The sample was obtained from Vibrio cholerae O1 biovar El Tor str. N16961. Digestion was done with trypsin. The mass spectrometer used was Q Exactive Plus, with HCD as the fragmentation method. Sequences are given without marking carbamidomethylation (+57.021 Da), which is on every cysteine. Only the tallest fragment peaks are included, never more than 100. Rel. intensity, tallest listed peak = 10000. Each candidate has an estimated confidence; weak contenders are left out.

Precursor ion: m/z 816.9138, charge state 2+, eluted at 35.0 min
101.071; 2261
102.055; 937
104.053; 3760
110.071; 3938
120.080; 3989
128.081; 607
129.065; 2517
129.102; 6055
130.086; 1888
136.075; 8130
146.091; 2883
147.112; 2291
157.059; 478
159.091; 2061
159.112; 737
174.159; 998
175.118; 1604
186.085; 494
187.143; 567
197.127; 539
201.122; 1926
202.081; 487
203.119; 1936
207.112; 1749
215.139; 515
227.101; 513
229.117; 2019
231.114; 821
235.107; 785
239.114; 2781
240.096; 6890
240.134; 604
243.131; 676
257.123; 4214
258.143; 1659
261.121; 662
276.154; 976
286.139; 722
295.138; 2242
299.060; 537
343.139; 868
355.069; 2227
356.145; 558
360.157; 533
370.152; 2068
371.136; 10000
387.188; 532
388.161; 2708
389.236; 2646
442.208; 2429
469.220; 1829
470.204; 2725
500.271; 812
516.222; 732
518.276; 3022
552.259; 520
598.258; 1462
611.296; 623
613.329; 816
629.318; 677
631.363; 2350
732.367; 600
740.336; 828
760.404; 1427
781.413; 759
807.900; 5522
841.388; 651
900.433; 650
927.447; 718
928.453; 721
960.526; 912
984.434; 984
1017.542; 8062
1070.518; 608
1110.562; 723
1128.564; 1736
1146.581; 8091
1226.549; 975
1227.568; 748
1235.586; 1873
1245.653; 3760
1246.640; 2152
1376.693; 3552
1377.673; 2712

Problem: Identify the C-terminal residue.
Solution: That is lysine (K).

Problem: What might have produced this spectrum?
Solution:
1. QQMVEGSLEIELEK: 99%

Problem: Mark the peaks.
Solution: 147.112 = y1, 276.154 = y2, 389.236 = y3, 518.276 = y4, 631.363 = y5, 760.404 = y6, 960.526 = y8, 1017.542 = y9, 1146.581 = y10, 1245.653 = y11, 1376.693 = y12, 257.123 = b2, 388.161 = b3, 129.102 = y1-H2O, 130.086 = y1-NH3, 258.143 = y2-H2O, 500.271 = y4-H2O, 1128.564 = y10-H2O, 239.114 = b2-H2O, 240.096 = b2-NH3, 370.152 = b3-H2O, 371.136 = b3-NH3, 469.220 = b4-H2O, 470.204 = b4-NH3, 598.258 = b5-H2O, 984.434 = b9-H2O, 101.071 = a1, 807.900 = prec-H2O++, 201.122 = internal-SL, 203.119 = internal-MV-CO, 215.139 = internal-LE-CO, 229.117 = internal-VE, 231.114 = internal-MV, 243.131 = internal-LE, 286.139 = internal-VEG, 360.157 = internal-MVE, 387.188 = internal-EGSL, 102.055 = immonium E, 104.053 = immonium M